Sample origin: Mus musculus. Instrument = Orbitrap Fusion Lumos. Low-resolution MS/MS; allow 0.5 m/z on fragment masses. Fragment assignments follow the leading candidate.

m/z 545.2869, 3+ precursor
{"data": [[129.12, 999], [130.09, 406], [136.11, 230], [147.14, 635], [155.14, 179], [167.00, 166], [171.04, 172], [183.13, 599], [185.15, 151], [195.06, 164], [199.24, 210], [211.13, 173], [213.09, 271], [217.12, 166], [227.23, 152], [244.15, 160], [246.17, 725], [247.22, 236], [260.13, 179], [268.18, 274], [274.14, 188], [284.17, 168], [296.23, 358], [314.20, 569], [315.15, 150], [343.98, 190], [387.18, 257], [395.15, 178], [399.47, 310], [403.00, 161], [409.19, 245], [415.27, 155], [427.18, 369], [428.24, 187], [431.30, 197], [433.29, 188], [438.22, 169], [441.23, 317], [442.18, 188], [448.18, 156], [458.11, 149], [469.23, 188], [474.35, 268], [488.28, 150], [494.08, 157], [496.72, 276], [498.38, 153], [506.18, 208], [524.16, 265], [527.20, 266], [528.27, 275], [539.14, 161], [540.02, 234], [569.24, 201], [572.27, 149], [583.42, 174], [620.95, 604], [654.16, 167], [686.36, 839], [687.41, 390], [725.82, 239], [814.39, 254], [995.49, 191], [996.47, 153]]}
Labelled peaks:
- 147.14: y1+
- 246.17: y2+
- 686.36: y6+
- 814.39: y7+
- 620.95: y11++
- 129.12: y1-H2O+
- 183.13: b2-H3PO4+
- 296.23: b3-H3PO4+
- 474.35: y4+ or b9-H3PO4++
- 687.41: y6+ 13C
Best match: LS[+79.9663]LPTDLKPDLDVK (confidence 98%)
Modifications: phosphorylation on S2
Formula: C70H121N16O26P
Calculated mass: 1632.8376 Da
Mass error: +0.8 ppm
From protein: Syntaxin-binding protein 5 (Stxbp5, Q8K400)
Protein positions: 759-772
Species: Mus musculus
Neutral mass: 1632.839 Da
Order not fixed by the main ion series: L1-L3, P4-L7, P9-D12